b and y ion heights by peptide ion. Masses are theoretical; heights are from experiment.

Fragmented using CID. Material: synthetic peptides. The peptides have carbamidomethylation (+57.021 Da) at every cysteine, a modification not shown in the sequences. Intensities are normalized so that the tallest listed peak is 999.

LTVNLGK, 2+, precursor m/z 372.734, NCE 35
(147.113 4) (y1)
(204.134 23) (y2)
(215.139 363) (b2)
(216.134 21) (y4(2+))
(265.668 8) (y5(2+))
(314.207 2) (b3)
(316.192 7) (y6(2+))
(317.218 17) (y3)
(428.250 9) (b4)
(431.261 143) (y4)
(530.330 999) (y5)
(541.334 8) (b5)
(598.356 7) (b6)
(631.377 225) (y6)

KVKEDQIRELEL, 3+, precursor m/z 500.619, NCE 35
(228.171 4) (b2)
(243.158 39) (b4(2+))
(261.145 6) (y2)
(300.671 18) (b5(2+))
(330.190 1) (y5(2+))
(356.266 8) (b3)
(364.701 4) (b6(2+))
(374.229 2) (y3)
(386.732 3) (y6(2+))
(421.243 13) (b7(2+))
(450.761 7) (y7(2+))
(485.308 12) (b4)
(503.271 1) (y4)
(508.275 1) (y8(2+))
(563.814 11) (b9(2+))
(572.796 1) (y9(2+))
(600.335 10) (b5)
(620.356 89) (b10(2+))
(636.843 7) (y10(2+))
(659.372 18) (y5)
(684.878 999) (b11(2+))
(686.378 77) (y11(2+))
(728.394 2) (b6)
(772.456 7) (y6)
(841.478 1) (b7)
(900.515 9) (y7)
(997.579 1) (b8)
(1015.542 1) (y8)
(1126.621 1) (b9)
(1144.584 1) (y9)

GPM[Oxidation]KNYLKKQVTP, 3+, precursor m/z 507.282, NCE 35
(155.081 1) (b2)
(217.118 15) (y2)
(272.631 1) (b5(2+))
(286.674 1) (y5(2+))
(302.117 3) (b3)
(316.187 1) (y3)
(350.721 1) (y6(2+))
(354.163 5) (b6(2+))
(407.263 1) (y7(2+))
(410.705 18) (b7(2+))
(430.212 9) (b4)
(444.245 1) (y4)
(474.752 30) (b8(2+))
(538.800 4) (b9(2+))
(544.255 4) (b5)
(545.816 7) (y9(2+))
(572.340 6) (y5)
(609.864 11) (y10(2+))
(652.363 88) (b11(2+))
(683.382 10) (y11(2+))
(700.435 16) (y6)
(702.887 999) (b12(2+))
(707.318 9) (b6)
(731.908 1) (y12(2+))
(813.519 1) (y7)
(820.402 13) (b7)
(948.497 6) (b8)
(976.583 3) (y8)
(1076.592 1) (b9)

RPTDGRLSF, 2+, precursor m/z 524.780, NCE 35
(166.086 29) (y1)
(253.118 47) (y2)
(254.161 124) (b2)
(264.132 3) (b5(2+))
(290.166 12) (y5(2+))
(342.183 117) (b6(2+))
(355.209 37) (b3)
(366.202 6) (y3)
(398.725 56) (b7(2+))
(442.241 231) (b8(2+))
(446.730 52) (y8(2+))
(470.236 928) (b4)
(527.257 5) (b5)
(579.325 999) (y5)
(683.358 6) (b6)
(694.352 141) (y6)
(795.400 55) (y7)
(796.442 23) (b7)
(883.474 10) (b8)
(892.452 153) (y8)

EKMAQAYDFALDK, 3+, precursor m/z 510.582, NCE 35
(147.113 8) (y1)
(188.116 4) (y3(2+))
(195.096 3) (b3(2+))
(223.634 19) (y4(2+))
(230.615 6) (b4(2+))
(262.140 191) (y2)
(294.644 22) (b5(2+))
(297.168 119) (y5(2+))
(330.163 23) (b6(2+))
(354.682 92) (y6(2+))
(375.224 173) (y3)
(389.185 412) (b3)
(411.694 117) (b7(2+))
(436.213 518) (y7(2+))
(446.261 273) (y4)
(460.222 299) (b4)
(469.208 52) (b8(2+))
(471.732 190) (y8(2+))
(535.761 68) (y9(2+))
(542.742 28) (b9(2+))
(571.280 103) (y10(2+))
(578.261 20) (b10(2+))
(588.281 28) (b5)
(593.329 371) (y5)
(634.803 49) (b11(2+))
(636.800 94) (y11(2+))
(659.318 89) (b6)
(692.316 45) (b12(2+))
(700.848 6) (y12(2+))
(708.356 999) (y6)
(822.381 11) (b7)
(871.420 374) (y7)
(937.408 7) (b8)
(942.457 168) (y8)
(1070.515 2) (y9)

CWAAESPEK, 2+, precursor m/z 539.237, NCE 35
(276.155 19) (y2)
(295.145 8) (y5(2+))
(347.117 296) (b2)
(366.182 11) (y7(2+))
(373.208 70) (y3)
(418.154 273) (b3)
(459.222 20) (y8(2+))
(460.240 272) (y4)
(489.191 114) (b4)
(589.283 182) (y5)
(618.234 85) (b5)
(660.320 432) (y6)
(705.266 20) (b6)
(731.357 999) (y7)
(802.319 9) (b7)
(917.436 24) (y8)
(931.361 53) (b8)

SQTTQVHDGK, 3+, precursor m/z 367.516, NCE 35
(147.113 8) (y1)
(160.084 1) (y3(2+))
(204.134 71) (y2)
(216.098 161) (b2)
(228.614 10) (y4(2+))
(278.148 11) (y5(2+))
(317.146 17) (b3)
(319.161 12) (y3)
(342.177 20) (y6(2+))
(391.693 3) (b7(2+))
(392.701 91) (y7(2+))
(443.225 999) (y8(2+))
(449.207 68) (b8(2+))
(456.220 31) (y4)
(477.717 26) (b9(2+))
(507.254 14) (y9(2+))
(546.252 3) (b5)
(555.289 14) (y5)
(645.320 1) (b6)
(683.347 18) (y6)

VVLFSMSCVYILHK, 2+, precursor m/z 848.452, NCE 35
(284.172 87) (y2)
(312.228 101) (b3)
(397.256 182) (y3)
(459.297 40) (b4)
(510.271 210) (y8(2+))
(510.340 210) (y4)
(546.329 33) (b5)
(619.307 140) (y10(2+))
(673.403 403) (y5)
(677.369 56) (b6)
(692.841 441) (y11(2+))
(749.383 999) (y12(2+))
(764.401 169) (b7)
(772.472 453) (y6)
(775.399 68) (b13(2+))
(798.917 376) (y13(2+))
(932.502 371) (y7)
(1019.534 766) (y8)
(1023.500 99) (b9)
(1150.575 259) (y9)
(1186.563 242) (b10)
(1237.607 596) (y10)
(1299.648 214) (b11)
(1384.675 421) (y11)
(1412.732 102) (b12)
(1549.791 159) (b13)

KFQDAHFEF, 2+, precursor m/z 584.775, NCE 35
(166.086 11) (y1)
(260.132 6) (b4(2+))
(276.171 29) (b2)
(290.132 2) (y4(2+))
(295.129 13) (y2)
(364.180 85) (b6(2+))
(383.164 3) (y6(2+))
(404.229 16) (b3)
(437.714 118) (b7(2+))
(442.197 54) (y3)
(502.235 999) (b8(2+))
(519.256 156) (b4)
(579.256 44) (y4)
(590.293 12) (b5)
(650.293 99) (y5)
(727.352 224) (b6)
(765.320 31) (y6)
(874.421 152) (b7)
(893.379 44) (y7)
(1003.463 26) (b8)
(1040.447 111) (y8)

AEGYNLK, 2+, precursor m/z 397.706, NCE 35
(147.113 5) (y1)
(201.087 326) (b2)
(258.108 15) (b3)
(260.197 7) (y2)
(297.666 2) (y5(2+))
(362.187 23) (y6(2+))
(374.240 16) (y3)
(421.172 4) (b4)
(535.215 3) (b5)
(537.303 27) (y4)
(594.325 999) (y5)
(648.299 5) (b6)
(723.367 26) (y6)